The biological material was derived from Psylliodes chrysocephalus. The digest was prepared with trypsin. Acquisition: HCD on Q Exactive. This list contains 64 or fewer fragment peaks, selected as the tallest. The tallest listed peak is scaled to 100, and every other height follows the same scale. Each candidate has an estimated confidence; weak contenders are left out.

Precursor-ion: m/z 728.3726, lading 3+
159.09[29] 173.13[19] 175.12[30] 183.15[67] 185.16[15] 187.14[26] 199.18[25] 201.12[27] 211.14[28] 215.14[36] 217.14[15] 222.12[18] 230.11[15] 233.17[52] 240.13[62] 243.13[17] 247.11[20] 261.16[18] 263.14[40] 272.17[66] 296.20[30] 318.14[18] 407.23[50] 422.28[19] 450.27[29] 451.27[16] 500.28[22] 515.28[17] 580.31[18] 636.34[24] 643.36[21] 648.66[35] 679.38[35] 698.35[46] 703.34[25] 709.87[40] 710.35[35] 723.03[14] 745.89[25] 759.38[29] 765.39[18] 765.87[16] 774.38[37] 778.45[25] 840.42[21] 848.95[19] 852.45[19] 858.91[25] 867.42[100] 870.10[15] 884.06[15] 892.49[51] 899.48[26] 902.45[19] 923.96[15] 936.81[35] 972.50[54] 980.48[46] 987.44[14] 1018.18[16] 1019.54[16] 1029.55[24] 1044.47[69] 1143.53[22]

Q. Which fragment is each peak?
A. 175.12 (y1), 451.27 (y3), 580.31 (y4), 679.38 (y5), 778.45 (y6), 892.49 (y7), 1029.55 (y8), 515.28 (y8^2), 709.87 (y11^2), 774.38 (y12^2), 867.42 (y13^2), 923.96 (y14^2), 972.50 (y15^2), 648.66 (y15^3), 240.13 (b2), 450.27 (b4), 636.34 (b5), 765.39 (b6), 703.34 (b11^2), 765.87 (y12-NH3^2), 858.91 (y13-NH3^2), 222.12 (b2-H2O), 422.28 (a4), 159.09 (immonium W)

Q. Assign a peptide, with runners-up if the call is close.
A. (-17.03)-QKPIWEFNQHNVVEYLR (high, 99%)